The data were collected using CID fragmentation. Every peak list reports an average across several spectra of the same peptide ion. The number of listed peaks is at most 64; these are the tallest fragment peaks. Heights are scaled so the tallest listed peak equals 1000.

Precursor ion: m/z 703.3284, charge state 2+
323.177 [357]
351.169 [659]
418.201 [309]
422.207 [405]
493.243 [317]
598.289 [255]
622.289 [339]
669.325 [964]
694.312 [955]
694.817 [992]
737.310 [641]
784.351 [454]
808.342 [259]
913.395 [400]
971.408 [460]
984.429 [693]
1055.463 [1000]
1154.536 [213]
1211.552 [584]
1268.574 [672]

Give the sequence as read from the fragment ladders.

With a charge of 2+, the precursor at m/z 703.3284 amounts to 1404.642 Da as a neutral molecule.

Here is the y series, read from the C-terminus and starting from water plus a proton (19.018):
y ion 598.289: +579.271 = unidentified residues
y ion 669.325: +71.036 = A
y ion 784.351: +115.026 = D
y ion 913.395: +129.044 = E
y ion 984.429: +71.034 = A
y ion 1055.463: +71.034 = A
y ion 1154.536: +99.073 = V
y ion 1211.552: +57.016 = G
y ion 1268.574: +57.022 = G
Remaining mass between the last y ion and MH+: 137.08 = H

b ions read from the N-terminal end; the starting point is a proton (1.007):
b ion 351.169: +350.162 = unidentified residues
b ion 422.207: +71.038 = A
b ion 493.243: +71.036 = A
b ion 622.289: +129.046 = E
b ion 737.310: +115.021 = D
b ion 808.342: +71.032 = A
b ion 971.408: +163.066 = Y
Final b -> MH+ less water: 416.23 = unidentified residues

From these steps alone: HGGVAAEDAY[416.23 Da].

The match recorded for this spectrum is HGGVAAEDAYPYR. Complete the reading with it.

416.23: PYR, 416.217 by calculation
The whole peptide comes to 1404.642 Da, against 1404.642 measured.

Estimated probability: 0.99
Peaks accounted for:
a(4)	323.177
b(4)	351.169
y(3)-NH3	418.201
b(5)	422.207
b(6)	493.243
y(4)	598.289
b(7)	622.289
y(5)	669.325
precursor-H2O 2+	694.312
precursor-H2O 2+ iso1	694.817
b(8)	737.310
y(6)	784.351
b(9)	808.342
y(7)	913.395
b(10)	971.408
y(8)	984.429
y(9)	1055.463
y(10)	1154.536
y(11)	1211.552
y(12)	1268.574